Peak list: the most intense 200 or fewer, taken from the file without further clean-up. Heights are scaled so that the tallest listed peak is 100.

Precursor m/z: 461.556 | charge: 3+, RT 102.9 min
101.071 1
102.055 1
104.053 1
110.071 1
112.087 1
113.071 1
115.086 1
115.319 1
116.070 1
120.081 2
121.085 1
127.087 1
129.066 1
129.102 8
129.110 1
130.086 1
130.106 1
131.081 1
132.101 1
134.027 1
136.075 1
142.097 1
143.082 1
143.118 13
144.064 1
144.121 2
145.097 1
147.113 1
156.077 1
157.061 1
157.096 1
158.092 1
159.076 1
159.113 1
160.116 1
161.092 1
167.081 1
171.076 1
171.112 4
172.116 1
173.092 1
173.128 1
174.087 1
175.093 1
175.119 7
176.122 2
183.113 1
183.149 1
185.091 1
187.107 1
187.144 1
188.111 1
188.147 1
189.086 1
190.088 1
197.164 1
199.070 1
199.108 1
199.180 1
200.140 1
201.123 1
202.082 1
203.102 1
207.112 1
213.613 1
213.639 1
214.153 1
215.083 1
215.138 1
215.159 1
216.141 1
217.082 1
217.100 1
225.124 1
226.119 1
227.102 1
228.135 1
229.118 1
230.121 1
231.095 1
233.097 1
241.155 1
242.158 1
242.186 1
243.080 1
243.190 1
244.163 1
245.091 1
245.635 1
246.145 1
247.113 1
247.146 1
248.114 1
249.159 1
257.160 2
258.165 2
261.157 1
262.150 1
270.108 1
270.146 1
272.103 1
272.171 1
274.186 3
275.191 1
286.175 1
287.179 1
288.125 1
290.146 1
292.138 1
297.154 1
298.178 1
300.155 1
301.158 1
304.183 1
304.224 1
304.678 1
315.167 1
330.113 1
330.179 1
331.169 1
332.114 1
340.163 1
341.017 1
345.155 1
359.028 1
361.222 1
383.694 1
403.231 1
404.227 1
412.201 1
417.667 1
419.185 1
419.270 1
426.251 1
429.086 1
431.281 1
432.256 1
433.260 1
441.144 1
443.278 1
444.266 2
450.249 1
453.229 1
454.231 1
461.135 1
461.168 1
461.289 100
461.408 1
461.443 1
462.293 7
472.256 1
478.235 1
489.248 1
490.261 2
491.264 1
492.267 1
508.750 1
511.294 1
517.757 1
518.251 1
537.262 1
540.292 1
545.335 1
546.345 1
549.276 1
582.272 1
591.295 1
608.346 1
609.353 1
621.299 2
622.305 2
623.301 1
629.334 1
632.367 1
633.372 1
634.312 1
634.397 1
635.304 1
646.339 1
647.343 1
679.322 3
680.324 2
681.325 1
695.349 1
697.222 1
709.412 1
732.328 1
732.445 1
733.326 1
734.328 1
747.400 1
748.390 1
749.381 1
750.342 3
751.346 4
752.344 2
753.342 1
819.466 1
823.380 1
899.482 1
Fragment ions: [(175.119, "y1+"), (290.146, "y2+"), (419.185, "y3+"), (634.312, "y5+"), (747.400, "y6+"), (489.248, "y8++"), (517.757, "y9++"), (591.295, "y10++"), (202.082, "b2+"), (158.092, "y1-NH3+"), (508.750, "y9-H2O++"), (732.328, "b7-NH3+"), (174.087, "a2+"), (102.055, "immonium E"), (112.087, "immonium R-NH3"), (120.081, "immonium F"), (121.085, "immonium F 13C"), (176.122, "y1+ 13C")]
Peptide: NSFGTELSKEDR
Assignment confidence: low

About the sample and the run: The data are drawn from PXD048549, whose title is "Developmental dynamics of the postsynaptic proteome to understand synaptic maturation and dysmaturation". Species listed for the study: Callithrix jacchus and Mus musculus. Sample details: health: normal; time: adult; extract: postsynaptic density fraction. Protein cleavage by trypsin. Acquired on Q Exactive HF-X with HCD.